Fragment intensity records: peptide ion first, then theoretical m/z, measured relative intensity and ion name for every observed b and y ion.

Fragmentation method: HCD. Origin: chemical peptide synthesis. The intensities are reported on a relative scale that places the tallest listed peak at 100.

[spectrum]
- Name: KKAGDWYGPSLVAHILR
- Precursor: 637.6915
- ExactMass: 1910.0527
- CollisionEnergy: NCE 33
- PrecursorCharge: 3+
#m/z (Th)	Abund	assignment
129.102	100	b2 2+
175.119	49	y1
609.383	35	y5
708.452	26	y6
538.346	19	y4
849.425	19	b7
288.203	17	y2
891.986	13	y16 2+
503.314	12	y9 2+
1062.642	12	y10
401.287	11	y3
531.825	10	y10 2+
269.677	9	y4 2+
908.568	9	y8
1005.620	9	y9
257.197	6	b2
305.195	6	y5 2+
354.729	5	y6 2+
500.283	5	b5
545.769	5	b10 2+
613.356	5	y11 2+
602.311	4	b11 2+
686.362	4	b6
687.364	4	b13 2+
411.271	3	y7 2+
1090.532	3	b10
1203.616	3	b11
328.234	2	b3
454.787	2	y8 2+
755.894	2	b14 2+
792.420	2	y14 2+
812.436	2	b15 2+
1225.705	2	y11
425.216	1	b7 2+

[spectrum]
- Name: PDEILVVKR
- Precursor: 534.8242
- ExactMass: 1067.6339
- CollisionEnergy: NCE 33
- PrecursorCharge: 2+
#m/z (Th)	Abund	assignment
614.435	100	y5
342.130	79	b3
971.588	69	y8
501.351	52	y4
856.561	52	y7
213.087	46	b2
727.519	44	y6
175.119	31	y1
455.214	28	b4
402.282	23	y3
568.298	10	b5
486.298	8	y8 2+
303.214	7	y2
428.784	6	y7 2+
667.366	4	b6
766.435	3	b7
307.721	2	y5 2+
364.263	2	y6 2+

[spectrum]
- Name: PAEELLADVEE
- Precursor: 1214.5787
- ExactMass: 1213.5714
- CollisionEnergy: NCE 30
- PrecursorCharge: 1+
#m/z (Th)	Abund	assignment
427.182	100	b4
540.266	97	b5
298.140	58	b3
839.415	54	b8
653.350	42	b6
724.388	20	b7
169.097	18	b2
938.483	10	b9

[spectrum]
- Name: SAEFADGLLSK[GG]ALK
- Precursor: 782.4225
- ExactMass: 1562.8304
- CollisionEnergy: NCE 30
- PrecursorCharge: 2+
#m/z (Th)	Abund	assignment
288.119	100	b3
1058.620	86	y9
1129.658	75	y10
943.594	67	y8
159.076	63	b2
773.488	61	y6
660.404	59	y5
1276.726	25	y11
435.187	22	b4
573.372	19	y4
147.113	17	y1
331.234	16	y3
886.572	15	y7
506.225	14	b5
638.867	12	y11 2+
260.197	11	y2
791.357	8	b8
621.251	7	b6
703.388	7	y12 2+
678.273	5	b7
565.332	4	y10 2+
904.441	4	b9
1405.769	4	y12
529.814	2	y9 2+
472.300	1	y8 2+
738.906	1	y13 2+
1304.648	1	b12

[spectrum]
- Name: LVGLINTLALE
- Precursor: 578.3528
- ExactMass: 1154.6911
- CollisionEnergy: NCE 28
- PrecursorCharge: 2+
#m/z (Th)	Abund	assignment
148.060	100	y1
261.145	81	y2
895.561	45	b9
213.160	18	b2
711.440	17	b7
824.524	11	b8
332.182	10	y3
383.265	10	b4
270.181	8	b3
496.349	6	b5
1008.645	5	b10
445.266	3	y4
546.313	3	y5
610.392	3	b6
660.356	3	y6
773.440	2	y7
943.546	2	y9

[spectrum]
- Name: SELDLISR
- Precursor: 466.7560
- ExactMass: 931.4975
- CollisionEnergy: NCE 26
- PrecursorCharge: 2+
#m/z (Th)	Abund	assignment
716.430	100	y6
217.082	70	b2
603.346	65	y5
488.319	26	y4
375.235	19	y3
262.151	12	y2
330.166	7	b3
445.193	7	b4
358.719	6	y6 2+
558.277	3	b5
175.119	2	y1
845.473	2	y7

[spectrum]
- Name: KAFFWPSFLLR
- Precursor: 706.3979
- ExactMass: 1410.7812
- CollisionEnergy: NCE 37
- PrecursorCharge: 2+
#m/z (Th)	Abund	assignment
732.440	100	y6
918.520	41	y7
1065.588	29	y8
1212.656	25	y9
1283.693	21	y10
175.119	19	y1
347.208	11	b3
200.139	7	b2
494.276	7	b4
635.388	6	y5
680.355	5	b5
288.203	3	y2
533.298	3	y8 2+
548.355	3	y4
401.287	2	y3
366.724	1	y6 2+

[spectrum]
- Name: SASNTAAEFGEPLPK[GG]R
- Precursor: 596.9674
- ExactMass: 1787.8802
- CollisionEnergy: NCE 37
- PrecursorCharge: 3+
#m/z (Th)	Abund	assignment
724.446	100	y5
514.310	74	y3
910.510	21	y7
159.076	15	b2
175.119	12	y1
1057.579	12	y8
627.394	11	y4
257.658	8	y3 2+
362.727	8	y5 2+
1186.621	6	y9
853.489	5	y6
1257.659	4	y10
246.108	3	b3
461.199	3	b5
417.257	2	y2
732.316	2	b8
1328.696	2	y11
360.151	1	b4
532.236	1	b6
603.273	1	b7

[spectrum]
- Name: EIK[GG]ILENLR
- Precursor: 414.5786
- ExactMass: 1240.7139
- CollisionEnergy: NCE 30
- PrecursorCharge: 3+
#m/z (Th)	Abund	assignment
531.289	100	y4
644.373	68	y5
402.246	46	y3
175.119	18	y1
356.224	15	b5 2+
288.203	10	y2
757.457	9	y6
485.272	8	b3
243.134	6	b2
500.301	4	y7 2+
598.356	3	b4

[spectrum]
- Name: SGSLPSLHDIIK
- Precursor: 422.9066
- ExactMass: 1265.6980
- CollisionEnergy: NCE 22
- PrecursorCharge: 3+
#m/z (Th)	Abund	assignment
461.771	100	y8 2+
145.061	14	b2
590.340	14	y11 2+
561.830	12	y10 2+
922.536	12	y8
518.313	11	y9 2+
232.093	8	b3
147.113	4	y1
625.367	4	y5
825.483	4	y7
313.187	2	y5 2+
373.281	2	y3
413.245	2	y7 2+
488.308	2	y4
738.451	2	y6
260.197	1	y2